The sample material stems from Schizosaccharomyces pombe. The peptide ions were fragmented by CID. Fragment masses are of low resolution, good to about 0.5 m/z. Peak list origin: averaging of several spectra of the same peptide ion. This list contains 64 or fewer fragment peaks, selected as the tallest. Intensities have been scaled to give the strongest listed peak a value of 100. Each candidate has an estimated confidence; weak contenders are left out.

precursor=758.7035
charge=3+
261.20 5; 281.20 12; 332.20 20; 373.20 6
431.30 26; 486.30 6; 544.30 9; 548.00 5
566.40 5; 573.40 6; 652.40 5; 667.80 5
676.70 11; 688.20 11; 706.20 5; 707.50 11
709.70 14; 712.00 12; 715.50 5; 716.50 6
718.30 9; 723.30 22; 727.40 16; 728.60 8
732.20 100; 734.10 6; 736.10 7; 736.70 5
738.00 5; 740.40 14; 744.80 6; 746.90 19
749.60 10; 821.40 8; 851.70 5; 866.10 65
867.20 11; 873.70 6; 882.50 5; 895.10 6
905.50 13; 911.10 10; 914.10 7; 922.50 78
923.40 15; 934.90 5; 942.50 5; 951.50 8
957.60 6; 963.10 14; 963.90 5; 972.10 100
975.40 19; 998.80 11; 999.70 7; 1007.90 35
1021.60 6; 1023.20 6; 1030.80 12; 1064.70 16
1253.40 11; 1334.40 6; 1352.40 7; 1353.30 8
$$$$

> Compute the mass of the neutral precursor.
Taking the proton mass 1.00728 off the m/z and then multiplying by 3 gives 2273.089 Da.

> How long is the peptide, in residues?
The peptide is 20 residues long.

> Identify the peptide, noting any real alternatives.
1. C[Carbamidomethyl]VILSDGTEYDVTNYLVANK, probability 99%

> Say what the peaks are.
y2	261.20
y3	332.20
b3	373.20
y4	431.30
b4	486.30
y5	544.30
b5	573.40
b12-H2O++	667.80
b12++	676.70
b6	688.20
y6	707.50
b13-H2O++	718.30
b13++ or b7-H2O	727.40
y7	821.40
y15++	851.70
b15++	866.10
y16++	895.10
y8-NH3	905.50
y8	922.50
y8 isotope	923.40
y17-H2O++	942.50
y17++	951.50
b17-H2O++	963.10
b17++	972.10
b9	975.40
y18++ or b18++	1007.90
y9	1021.60
b19++	1064.70
b11	1253.40

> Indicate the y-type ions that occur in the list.
y2, y3, y4, y5, y6, y7, y8, y9, y15, y16 and y17.

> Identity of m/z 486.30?
You are looking at b4 at m/z 486.30, which corresponds to the first 4 residues (CVIL), charge 1+.

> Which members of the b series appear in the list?
b3, b4, b5, b6, b9, b11, b12, b15, b17 and b19.